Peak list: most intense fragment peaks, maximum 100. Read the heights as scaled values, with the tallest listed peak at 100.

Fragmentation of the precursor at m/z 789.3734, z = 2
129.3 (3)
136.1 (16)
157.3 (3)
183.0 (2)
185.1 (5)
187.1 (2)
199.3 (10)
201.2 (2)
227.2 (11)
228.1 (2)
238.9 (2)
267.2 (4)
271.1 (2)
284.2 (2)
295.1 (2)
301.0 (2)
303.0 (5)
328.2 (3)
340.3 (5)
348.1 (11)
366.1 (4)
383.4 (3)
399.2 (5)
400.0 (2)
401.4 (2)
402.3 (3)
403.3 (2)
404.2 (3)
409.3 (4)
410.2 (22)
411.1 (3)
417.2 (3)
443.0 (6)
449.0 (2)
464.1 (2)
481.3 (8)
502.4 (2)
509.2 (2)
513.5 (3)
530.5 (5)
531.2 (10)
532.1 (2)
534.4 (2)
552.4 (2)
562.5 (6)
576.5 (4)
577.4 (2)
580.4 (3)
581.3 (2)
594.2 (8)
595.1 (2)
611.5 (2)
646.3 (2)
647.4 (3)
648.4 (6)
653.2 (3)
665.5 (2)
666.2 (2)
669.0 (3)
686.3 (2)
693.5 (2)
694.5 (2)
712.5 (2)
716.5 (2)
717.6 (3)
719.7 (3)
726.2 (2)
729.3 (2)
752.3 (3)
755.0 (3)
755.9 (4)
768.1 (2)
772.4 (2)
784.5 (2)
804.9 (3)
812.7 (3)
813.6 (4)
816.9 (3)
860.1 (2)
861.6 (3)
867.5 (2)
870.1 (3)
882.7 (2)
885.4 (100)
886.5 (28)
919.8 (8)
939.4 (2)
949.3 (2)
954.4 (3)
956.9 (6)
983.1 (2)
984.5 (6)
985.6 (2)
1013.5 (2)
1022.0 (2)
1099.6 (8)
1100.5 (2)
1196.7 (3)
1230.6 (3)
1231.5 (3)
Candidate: LAYMDVPAADNANGR
P(correct): 0.99
Precursor error: +1.2 ppm
Bonds covered: 8 of 14
Order not fixed by the main ion series: L1-A2, P7-A9, A12-R15
Annotated peaks: 417.2 (y4) | 531.2 (y5) | 646.3 (y6) | 885.4 (y9) | 984.5 (y10) | 1099.6 (y11) | 1230.6 (y12) | 185.1 (b2) | 348.1 (b3) | 594.2 (b5) | 328.2 (y3-H2O) | 399.2 (y4-H2O) | 772.4 (b7-H2O) | 136.1 (imm(Y)) | 400.0 (y4-H2O isotope) | 532.1 (y5 isotope) | 595.1 (b5 isotope) | 886.5 (y9 isotope) | 985.6 (y10 isotope) | 1100.5 (y11 isotope)

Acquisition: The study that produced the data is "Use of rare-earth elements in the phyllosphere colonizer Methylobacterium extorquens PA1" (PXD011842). Species: Methylorubrum extorquens PA1. The sample: strain: PA1; material: bacterial cells; setting: in planta (Arabidopsis thaliana phyllosphere). The digestion used trypsin. Instrument and fragmentation method: Orbitrap Fusion, HCD. Fragment m/z values are accurate only to about 0.5.